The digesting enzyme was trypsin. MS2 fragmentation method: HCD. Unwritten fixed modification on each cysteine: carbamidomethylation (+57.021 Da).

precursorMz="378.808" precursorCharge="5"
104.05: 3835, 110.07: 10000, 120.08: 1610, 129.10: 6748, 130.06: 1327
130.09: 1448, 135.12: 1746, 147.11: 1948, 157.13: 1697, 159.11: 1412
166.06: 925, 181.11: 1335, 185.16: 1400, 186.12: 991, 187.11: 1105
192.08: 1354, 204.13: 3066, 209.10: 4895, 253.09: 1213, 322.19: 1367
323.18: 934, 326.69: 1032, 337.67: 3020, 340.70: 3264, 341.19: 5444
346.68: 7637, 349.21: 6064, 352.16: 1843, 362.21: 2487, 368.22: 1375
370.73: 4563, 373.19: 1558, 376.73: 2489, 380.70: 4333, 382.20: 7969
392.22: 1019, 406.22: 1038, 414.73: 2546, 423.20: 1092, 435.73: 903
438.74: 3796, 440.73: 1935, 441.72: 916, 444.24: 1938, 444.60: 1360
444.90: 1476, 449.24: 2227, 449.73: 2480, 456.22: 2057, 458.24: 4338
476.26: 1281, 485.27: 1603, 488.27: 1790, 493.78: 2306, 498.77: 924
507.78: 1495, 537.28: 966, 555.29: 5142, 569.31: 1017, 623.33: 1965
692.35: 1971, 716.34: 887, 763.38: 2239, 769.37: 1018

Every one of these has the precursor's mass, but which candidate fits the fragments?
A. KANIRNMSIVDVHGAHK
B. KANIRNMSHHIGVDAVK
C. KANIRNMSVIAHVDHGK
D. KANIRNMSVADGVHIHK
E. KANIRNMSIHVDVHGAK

C, that is, KANIRNMSVIAHVDHGK. Count the b and y ions that match: 7 for A, 6 for B, 15 for C, 7 for D and 5 for E.

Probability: 99%
Marked peaks:
- imm. H, 110.07
- y7++, 382.20
- y6++, 346.68
- y1-H2O, 129.10
- b6++, 349.21
- y3, 341.19
- y5, 555.29
- int. AH, 209.10
- b8++, 458.24
- imm. M, 104.05
- y8++, 438.74
- b6-NH3++, 340.70
- y2, 204.13
- y6-H2O++, 337.67
- b7++, 414.73
- b8-NH3++, 449.73
- y7, 763.38
- b8-H2O++, 449.24
- y4, 456.22
- y6, 692.35
- y1, 147.11
- int. HVD, 352.16
- y9++, 488.27
- y7-H2O++, 373.19
- b9++, 507.78
- y1-NH3, 130.09
- int. IAH, 322.19
- int. AH-CO, 181.11
- int. DH, 253.09
- y2-NH3, 187.11
- int. AHVD, 423.20
- b7-NH3++, 406.22
- y2-H2O, 186.12
- y5-H2O, 537.28
- y3-H2O, 323.18
- b9-H2O++, 498.77